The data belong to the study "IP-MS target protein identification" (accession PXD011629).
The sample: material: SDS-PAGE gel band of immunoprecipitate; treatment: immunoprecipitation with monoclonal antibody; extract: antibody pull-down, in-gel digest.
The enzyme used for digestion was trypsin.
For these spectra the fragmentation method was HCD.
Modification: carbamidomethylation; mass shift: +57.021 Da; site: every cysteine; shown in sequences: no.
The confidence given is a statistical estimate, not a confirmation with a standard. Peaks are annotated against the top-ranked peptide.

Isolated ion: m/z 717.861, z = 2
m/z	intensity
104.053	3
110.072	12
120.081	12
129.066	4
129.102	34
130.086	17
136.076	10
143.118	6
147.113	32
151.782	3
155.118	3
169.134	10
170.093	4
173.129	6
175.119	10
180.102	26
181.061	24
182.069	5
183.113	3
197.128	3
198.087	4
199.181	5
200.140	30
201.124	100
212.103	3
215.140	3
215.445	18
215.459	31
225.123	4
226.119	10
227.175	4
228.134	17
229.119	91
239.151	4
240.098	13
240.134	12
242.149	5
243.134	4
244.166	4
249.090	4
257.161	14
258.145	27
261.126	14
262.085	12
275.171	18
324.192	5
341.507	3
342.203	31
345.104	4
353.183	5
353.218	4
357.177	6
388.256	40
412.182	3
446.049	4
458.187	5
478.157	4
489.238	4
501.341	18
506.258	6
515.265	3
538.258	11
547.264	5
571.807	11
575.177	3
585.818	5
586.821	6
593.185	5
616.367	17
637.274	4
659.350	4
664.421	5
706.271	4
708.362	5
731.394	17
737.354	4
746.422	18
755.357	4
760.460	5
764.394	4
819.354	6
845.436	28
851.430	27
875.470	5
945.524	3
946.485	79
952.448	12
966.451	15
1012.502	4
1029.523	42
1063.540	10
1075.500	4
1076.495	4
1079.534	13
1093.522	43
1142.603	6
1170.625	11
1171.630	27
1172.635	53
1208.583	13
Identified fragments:
| m/z | ion |
|---|---|
| 147.113 | y1 +K |
| 275.171 | y2 +Q |
| 388.256 | y3 +L |
| 501.341 | y4 +I |
| 616.367 | y5 +D |
| 731.394 | y6 +D |
| 845.436 | y7 +N |
| 946.485 | y8 +T |
| 1093.522 | y9 +M[Oxidation] |
| 547.264 | y9^2 |
| 229.119 | b2 +DL |
| 342.203 | b3 +I |
| 489.238 | b4 +M[Oxidation] |
| 819.354 | b7 +TND |
| 129.102 | y1-H2O |
| 130.086 | y1-NH3 |
| 257.161 | y2-H2O |
| 258.145 | y2-NH3 |
| 1029.523 | y9-CH4SO |
| 1075.500 | y9-H2O |
| 1076.495 | y9-NH3 |
| 515.265 | y9-CH4SO^2 |
| 538.258 | y9-H2O^2 |
| 1142.603 | y10-CH4SO |
| 324.192 | b3-H2O |
| 755.357 | b7-CH4SO |
| 201.124 | a2 |
| 199.181 | internal-LI-CO |
| 227.175 | internal-LI |
| 242.149 | internal-LQ |
| 249.090 | internal-M[Oxidation]T |
| 261.126 | internal-IM[Oxidation] |
| 345.104 | internal-NDD |
| 458.187 | internal-NDDI |
| 478.157 | internal-M[Oxidation]TND |
| 104.053 | Imm-M |
Likeliest peptide: DLIM[Oxidation]TNDDILQK, 99%
Formula: C60H103N15O23S | Monoisotopic mass: 1433.7072 Da | Protein's organism: Homo sapiens | Precursor neutral mass: 1433.707 Da | Residues the ladder does not order: D1-L2
Likely also present: NIEIDSPYEISR/2 at m/z 718.36, with y1 175.119, b2 228.134, b3 357.177, y6 764.394, y7 851.430, y8 966.451, y9 1079.534, y10 1208.583